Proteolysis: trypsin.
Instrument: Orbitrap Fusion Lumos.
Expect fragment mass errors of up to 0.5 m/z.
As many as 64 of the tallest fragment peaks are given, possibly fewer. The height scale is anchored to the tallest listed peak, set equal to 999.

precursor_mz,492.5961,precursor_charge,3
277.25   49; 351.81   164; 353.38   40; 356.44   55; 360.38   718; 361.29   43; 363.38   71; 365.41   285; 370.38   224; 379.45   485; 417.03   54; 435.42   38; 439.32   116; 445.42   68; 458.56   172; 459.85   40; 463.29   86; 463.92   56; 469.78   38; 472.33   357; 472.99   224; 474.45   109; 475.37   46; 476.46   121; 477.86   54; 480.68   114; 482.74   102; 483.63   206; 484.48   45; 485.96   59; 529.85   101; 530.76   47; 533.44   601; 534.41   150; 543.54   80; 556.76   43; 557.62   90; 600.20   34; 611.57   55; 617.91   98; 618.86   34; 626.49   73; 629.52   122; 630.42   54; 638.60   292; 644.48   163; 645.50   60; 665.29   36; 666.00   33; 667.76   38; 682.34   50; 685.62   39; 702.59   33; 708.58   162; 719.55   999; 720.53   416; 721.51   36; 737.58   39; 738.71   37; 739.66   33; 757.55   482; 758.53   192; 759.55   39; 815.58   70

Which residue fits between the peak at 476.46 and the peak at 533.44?
The gap equals 56.98 and corresponds to glycine (G), which has a residue mass of 57.02.

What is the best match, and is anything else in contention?
IKEGDTLWGLSEK
Confidence: 0.99

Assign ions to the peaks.
719.55 -> y(6)+, 360.38 -> y(6)++, 533.44 -> y(5)+, 379.45 -> b(7)++, 757.55 -> b(7)+, 720.53 -> y(6)+ isotope, 472.33 -> b(8)++, 370.38 -> b(7)-H2O++, 758.53 -> b(7)+ isotope, 644.48 -> b(6)+, 534.41 -> y(5)+ isotope, 476.46 -> y(4)+, 617.91 -> y(11)++, 557.62 -> b(10)++, 543.54 -> b(5)+, 363.38 -> y(3)+, 645.50 -> b(6)+ isotope, 417.03 -> y(7)++, 353.38 -> b(3)-H2O+

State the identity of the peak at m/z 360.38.
The ion y(6)++ accounts for m/z 360.38: the last 6 residues (WGLSEK), charge 2+.